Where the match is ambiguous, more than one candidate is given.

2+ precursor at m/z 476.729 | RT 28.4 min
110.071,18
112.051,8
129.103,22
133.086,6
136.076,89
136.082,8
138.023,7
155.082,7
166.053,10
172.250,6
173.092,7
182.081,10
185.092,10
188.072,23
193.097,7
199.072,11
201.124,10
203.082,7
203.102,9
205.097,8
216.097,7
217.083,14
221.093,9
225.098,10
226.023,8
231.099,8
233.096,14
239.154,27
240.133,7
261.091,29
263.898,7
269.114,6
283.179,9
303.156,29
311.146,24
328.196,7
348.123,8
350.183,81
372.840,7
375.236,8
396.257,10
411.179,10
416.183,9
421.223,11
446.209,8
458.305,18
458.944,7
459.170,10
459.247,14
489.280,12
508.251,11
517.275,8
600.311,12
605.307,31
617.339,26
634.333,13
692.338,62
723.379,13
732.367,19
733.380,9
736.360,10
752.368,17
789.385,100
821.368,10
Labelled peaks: 375.236: y3 +SRL, 489.280: y4 +N, 617.339: y5 +Q, 732.367: y6 +D, 789.385: y7 +G, 221.093: b2 +YG, 411.179: b7++, 600.311: y5-NH3, 203.082: b2-H2O, 193.097: a2, 136.076: immonium Y
Peptide call: YGDQNSRL
Chance of being right: 0.99
Monoisotopic mass: 951.4410 Da; Backbone bonds with an ion: 6 of 7; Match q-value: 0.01; Taxon: Homo sapiens
Likely also present: MESPSAPPH, charge 2, m/z 476.71; its peaks: 261.091: b2, 348.123: b3, 350.183: y3, 421.223: y4, 508.251: y5, 605.307: y6, 692.338: y7

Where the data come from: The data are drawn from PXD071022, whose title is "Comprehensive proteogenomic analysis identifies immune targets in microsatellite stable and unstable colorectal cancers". Sample: Homo sapiens. Conditions of this sample: material: primary tumor tissue (large intestine); clinical group: colorectal adenocarcinoma; extract: HLA class I peptides (W6/32 immunoprecipitation). The peptides went into the measurement without being digested by a protease. These spectra were measured on Orbitrap Ascend.